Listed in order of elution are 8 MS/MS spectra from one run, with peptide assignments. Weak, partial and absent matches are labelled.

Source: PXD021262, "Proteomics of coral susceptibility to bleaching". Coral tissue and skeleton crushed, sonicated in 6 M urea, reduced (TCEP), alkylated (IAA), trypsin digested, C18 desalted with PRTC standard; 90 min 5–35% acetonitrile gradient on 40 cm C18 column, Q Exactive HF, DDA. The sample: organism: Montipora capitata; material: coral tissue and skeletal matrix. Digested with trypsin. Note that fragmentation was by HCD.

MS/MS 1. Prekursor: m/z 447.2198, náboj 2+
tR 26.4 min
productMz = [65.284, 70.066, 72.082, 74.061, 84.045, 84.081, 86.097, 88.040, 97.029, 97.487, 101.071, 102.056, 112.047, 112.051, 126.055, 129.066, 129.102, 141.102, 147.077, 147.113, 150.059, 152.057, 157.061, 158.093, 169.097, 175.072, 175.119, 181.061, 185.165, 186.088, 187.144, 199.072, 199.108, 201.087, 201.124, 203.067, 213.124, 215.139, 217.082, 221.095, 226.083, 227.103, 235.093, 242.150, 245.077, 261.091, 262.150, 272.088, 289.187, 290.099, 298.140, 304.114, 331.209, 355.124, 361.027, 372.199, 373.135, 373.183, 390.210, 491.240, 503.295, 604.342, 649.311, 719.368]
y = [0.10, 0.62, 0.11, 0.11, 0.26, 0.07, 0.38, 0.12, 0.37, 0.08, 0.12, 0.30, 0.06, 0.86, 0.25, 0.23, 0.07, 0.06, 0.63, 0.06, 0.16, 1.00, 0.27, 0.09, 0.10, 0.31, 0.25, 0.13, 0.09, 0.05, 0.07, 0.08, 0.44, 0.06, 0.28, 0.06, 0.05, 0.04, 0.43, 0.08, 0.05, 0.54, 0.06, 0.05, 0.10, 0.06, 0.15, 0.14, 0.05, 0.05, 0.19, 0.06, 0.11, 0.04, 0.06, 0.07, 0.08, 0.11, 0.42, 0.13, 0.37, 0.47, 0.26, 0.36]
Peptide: SSDTIQSR
Assignment confidence: high, 99%
Fragment assignments:
y1 +R	175.12
y2 +S	262.15
y3 +Q	390.21
y4 +I	503.30
y5 +T	604.34
y6 +D	719.37
b2 +SS	175.07
b3 +D	290.10
y1-NH3	158.09
y3-H2O	372.20
y3-NH3	373.18
b2-H2O	157.06
b3-H2O	272.09
b4-H2O	373.14
a2	147.08
int. SDT	304.11
immonium T	74.06
immonium Q-NH3	84.05
immonium L/I	86.10
immonium D	88.04
immonium Q	101.07

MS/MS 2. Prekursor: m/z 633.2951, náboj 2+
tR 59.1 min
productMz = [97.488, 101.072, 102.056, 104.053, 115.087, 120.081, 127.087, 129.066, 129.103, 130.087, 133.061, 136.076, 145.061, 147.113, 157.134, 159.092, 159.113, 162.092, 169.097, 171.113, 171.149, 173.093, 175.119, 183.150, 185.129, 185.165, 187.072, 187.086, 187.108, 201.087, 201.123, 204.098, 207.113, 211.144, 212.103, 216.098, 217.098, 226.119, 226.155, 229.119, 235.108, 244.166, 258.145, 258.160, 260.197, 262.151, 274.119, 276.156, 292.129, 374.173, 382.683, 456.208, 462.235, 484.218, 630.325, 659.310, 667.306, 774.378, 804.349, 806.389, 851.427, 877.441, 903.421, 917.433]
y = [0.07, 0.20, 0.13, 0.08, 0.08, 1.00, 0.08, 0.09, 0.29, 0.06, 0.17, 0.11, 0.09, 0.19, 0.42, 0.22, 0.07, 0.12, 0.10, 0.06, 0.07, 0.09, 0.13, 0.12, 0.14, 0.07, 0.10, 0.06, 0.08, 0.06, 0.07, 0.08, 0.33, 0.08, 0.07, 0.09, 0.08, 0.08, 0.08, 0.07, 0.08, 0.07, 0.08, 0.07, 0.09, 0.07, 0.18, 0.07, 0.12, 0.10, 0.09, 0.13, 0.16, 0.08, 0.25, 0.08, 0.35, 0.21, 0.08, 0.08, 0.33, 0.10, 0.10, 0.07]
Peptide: FSGAEGSPAWEK
Assignment confidence: high, 99%
Fragment assignments:
y1 +K	147.11
y2 +E	276.16
y3 +W	462.24
y5 +PA	630.33
y7 +GS	774.38
y8 +E	903.42
b2 +FS	235.11
b3 +G	292.13
b9	804.35
y1-H2O	129.10
y1-NH3	130.09
y2-H2O	258.15
b2-H2O	217.10
b3-H2O	274.12
a2	207.11
int. SGA	216.10
int. PAWE	484.22
immonium E	102.06
immonium F	120.08
immonium W	159.09

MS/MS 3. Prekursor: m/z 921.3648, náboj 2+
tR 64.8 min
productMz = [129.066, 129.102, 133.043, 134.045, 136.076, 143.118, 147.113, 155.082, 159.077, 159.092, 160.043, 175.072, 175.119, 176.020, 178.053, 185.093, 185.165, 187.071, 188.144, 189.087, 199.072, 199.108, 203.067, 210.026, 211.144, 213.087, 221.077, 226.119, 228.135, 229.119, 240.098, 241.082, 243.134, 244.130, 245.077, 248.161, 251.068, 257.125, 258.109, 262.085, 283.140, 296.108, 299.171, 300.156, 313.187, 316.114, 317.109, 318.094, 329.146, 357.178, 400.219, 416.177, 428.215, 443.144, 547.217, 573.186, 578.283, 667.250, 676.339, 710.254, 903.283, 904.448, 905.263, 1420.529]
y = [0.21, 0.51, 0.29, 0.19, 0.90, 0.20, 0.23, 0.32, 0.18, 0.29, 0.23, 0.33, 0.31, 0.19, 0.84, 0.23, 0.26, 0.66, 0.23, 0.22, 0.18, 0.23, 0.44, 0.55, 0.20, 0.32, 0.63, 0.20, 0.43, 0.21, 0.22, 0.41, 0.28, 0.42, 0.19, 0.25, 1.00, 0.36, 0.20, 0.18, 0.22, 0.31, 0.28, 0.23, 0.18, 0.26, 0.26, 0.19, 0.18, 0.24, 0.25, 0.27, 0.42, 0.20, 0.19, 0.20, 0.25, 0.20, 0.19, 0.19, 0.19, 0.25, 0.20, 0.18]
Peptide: QESSFSHSSWSAGENDS
Assignment confidence: low, 60%
Fragment assignments:
y2 +DS	221.08
b2 +QE	258.11
y2-H2O	203.07
y3-H2O	317.11
y3-NH3	318.09
b2-H2O	240.10
b2-NH3	241.08
immonium W	159.09

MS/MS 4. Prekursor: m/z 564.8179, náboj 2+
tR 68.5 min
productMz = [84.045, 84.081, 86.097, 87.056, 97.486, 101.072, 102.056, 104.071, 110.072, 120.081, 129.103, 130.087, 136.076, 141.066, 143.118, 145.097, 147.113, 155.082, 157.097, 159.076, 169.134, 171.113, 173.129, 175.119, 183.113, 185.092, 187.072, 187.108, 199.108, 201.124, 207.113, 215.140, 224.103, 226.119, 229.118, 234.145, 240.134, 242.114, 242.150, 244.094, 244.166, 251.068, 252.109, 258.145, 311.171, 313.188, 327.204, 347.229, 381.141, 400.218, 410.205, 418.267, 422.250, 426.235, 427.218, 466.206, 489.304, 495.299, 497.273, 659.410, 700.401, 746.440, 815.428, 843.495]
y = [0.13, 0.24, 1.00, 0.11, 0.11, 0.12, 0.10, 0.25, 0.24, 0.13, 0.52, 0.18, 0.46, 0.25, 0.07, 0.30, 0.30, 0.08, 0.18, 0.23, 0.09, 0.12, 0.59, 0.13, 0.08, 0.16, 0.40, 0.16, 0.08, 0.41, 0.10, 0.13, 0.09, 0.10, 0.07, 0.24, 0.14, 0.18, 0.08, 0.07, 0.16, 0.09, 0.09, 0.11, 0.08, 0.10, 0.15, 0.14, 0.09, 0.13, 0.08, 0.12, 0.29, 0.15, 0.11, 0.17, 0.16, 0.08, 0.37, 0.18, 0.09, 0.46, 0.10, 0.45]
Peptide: ADVPSGLAAISK
Assignment confidence: medium, 65%
Runners-up: ADVPSGIAAISK (very low, 30%)
Leucine and isoleucine cannot be told apart here.
Fragment assignments, taking the likeliest candidate:
y1 +K	147.11
y2 +S	234.15
y3 +I	347.23
y4 +A	418.27
y5 +A	489.30
y7 +GL	659.41
y8 +S	746.44
y9 +P	843.50
y9++	422.25
b2 +AD	187.07
y1-H2O	129.10
y1-NH3	130.09
a2	159.08
a3	258.15
int. PSG-H2O	224.10
int. PSG	242.11
int. GLA	242.15
int. GLAA	313.19
int. PSGLA	426.24
int. PSGLAA	497.27
immonium K-NH3	84.08
immonium L/I	86.10

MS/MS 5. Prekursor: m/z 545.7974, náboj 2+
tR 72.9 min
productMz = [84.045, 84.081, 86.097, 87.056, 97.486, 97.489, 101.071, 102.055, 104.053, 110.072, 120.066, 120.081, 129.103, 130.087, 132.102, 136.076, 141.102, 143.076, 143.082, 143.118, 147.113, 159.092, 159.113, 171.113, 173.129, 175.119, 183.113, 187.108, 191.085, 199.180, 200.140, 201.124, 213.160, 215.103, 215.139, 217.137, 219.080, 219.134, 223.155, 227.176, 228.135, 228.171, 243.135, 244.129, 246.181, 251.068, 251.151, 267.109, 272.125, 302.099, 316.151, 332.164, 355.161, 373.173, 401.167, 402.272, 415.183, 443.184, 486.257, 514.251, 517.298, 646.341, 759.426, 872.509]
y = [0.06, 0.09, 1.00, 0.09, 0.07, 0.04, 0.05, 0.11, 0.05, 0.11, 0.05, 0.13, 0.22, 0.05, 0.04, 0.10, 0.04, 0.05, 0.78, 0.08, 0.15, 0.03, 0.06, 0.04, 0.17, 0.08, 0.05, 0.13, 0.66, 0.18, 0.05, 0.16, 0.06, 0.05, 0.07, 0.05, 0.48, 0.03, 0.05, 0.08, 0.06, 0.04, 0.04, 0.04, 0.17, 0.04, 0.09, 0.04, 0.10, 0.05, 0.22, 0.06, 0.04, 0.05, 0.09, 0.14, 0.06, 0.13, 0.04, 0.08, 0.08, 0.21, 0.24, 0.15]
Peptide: SMLIEDGVVK
Assignment confidence: high, 99%
Fragment assignments:
y1 +K	147.11
y2 +V	246.18
y4 +GV	402.27
y5 +D	517.30
y6 +E	646.34
y7 +I	759.43
y8 +L	872.51
b2 +SM	219.08
b3 +L	332.16
y1-H2O	129.10
y1-NH3	130.09
y2-H2O	228.17
a2	191.09
int. LI-CO	199.18
int. IE-CO	215.14
int. LI	227.18
int. IE	243.14
int. DGV	272.13
int. EDG	302.10
int. EDGV	401.17
int. IEDG	415.18
immonium E-H2O	84.05
immonium K-NH3	84.08
immonium L/I	86.10
immonium E	102.06
immonium M	104.05

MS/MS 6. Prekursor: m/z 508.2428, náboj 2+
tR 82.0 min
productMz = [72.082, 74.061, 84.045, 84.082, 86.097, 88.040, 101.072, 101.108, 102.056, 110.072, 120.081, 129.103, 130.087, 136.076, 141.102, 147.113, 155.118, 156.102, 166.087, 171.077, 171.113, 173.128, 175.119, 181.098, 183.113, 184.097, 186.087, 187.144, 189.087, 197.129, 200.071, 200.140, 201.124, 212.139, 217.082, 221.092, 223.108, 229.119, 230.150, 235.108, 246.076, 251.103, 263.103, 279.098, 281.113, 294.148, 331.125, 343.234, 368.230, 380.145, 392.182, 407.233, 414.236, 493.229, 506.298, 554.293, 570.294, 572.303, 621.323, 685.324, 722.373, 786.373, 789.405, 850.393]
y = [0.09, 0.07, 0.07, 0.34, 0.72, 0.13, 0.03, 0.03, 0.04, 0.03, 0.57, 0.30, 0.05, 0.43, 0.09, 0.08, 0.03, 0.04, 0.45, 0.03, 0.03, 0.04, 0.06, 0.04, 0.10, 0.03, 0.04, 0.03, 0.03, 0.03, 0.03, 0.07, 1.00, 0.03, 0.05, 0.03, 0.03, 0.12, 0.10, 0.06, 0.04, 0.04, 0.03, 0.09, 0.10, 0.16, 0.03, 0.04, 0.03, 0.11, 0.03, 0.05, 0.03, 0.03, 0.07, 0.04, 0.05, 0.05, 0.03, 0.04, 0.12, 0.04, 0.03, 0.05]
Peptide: KLGDASYDF
Assignment confidence: medium, 70%
Fragment assignments:
y1 +F	166.09
y2 +D	281.11
b4	414.24
b6 +AS	572.30
b8 +YD	850.39
y2-H2O	263.10
b6-H2O	554.29
a1	101.11
int. GDAS	331.13
immonium K-NH3	84.08
immonium L/I	86.10
immonium D	88.04
immonium F	120.08
immonium Y	136.08

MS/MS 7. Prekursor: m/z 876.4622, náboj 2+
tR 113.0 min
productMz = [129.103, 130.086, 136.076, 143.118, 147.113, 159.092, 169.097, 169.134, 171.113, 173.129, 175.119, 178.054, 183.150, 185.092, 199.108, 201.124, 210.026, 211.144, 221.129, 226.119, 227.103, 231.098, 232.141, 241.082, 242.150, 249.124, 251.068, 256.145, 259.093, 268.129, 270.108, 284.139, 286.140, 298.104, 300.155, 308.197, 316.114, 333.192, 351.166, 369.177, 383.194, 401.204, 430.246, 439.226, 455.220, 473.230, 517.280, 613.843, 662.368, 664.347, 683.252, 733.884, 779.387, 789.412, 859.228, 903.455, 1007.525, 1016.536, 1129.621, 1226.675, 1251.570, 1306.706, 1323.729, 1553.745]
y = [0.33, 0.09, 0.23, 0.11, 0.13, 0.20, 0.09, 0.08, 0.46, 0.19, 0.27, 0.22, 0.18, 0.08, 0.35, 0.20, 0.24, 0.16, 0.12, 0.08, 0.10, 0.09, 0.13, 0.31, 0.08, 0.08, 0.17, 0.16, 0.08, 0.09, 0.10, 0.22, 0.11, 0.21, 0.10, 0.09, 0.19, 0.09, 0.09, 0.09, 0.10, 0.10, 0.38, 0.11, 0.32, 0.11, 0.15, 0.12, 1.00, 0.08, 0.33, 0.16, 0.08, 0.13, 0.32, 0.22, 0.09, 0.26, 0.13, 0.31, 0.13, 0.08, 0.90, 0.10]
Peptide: EEGLPPILNSLEVEGR
Assignment confidence: high, 99%
Fragment assignments:
y1 +R	175.12
y2 +G	232.14
y7	789.41
y8 +N	903.46
y9 +L	1016.54
y10 +I	1129.62
y11 +P	1226.68
y11++	613.84
y12 +P	1323.73
y12++	662.37
b2 +EE	259.09
b3 +G	316.11
y12-NH3	1306.71
b2-H2O	241.08
b3-H2O	298.10
a2	231.10
int. VEG-H2O	268.13
int. VEG	286.14
int. EGL	300.16
int. LPP	308.20

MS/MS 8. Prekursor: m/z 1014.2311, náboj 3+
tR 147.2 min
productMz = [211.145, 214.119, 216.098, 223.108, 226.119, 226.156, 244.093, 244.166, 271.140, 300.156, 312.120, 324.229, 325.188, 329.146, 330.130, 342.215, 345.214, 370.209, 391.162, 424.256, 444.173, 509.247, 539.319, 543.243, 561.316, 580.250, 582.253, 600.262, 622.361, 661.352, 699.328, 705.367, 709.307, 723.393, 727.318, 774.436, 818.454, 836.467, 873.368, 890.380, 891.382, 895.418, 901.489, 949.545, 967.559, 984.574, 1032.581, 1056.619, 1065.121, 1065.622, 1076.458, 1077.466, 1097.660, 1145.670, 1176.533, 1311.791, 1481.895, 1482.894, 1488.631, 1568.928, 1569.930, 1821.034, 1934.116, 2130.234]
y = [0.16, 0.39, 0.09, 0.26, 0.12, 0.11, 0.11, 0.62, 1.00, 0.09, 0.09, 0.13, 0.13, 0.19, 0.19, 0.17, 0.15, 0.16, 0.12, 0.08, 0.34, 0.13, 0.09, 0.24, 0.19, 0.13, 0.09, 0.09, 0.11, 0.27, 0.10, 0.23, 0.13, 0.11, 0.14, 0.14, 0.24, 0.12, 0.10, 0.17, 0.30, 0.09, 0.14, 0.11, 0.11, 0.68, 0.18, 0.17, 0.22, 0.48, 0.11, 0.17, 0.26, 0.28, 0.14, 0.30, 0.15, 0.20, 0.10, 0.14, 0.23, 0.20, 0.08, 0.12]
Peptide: VSLVLNDKVLRDELEGLVQNYVQNGPK with an M+1 precursor
Assignment confidence: low, 50%
Fragment assignments:
y2 +PK	244.17
y2-H2O	226.16
b7-H2O	723.39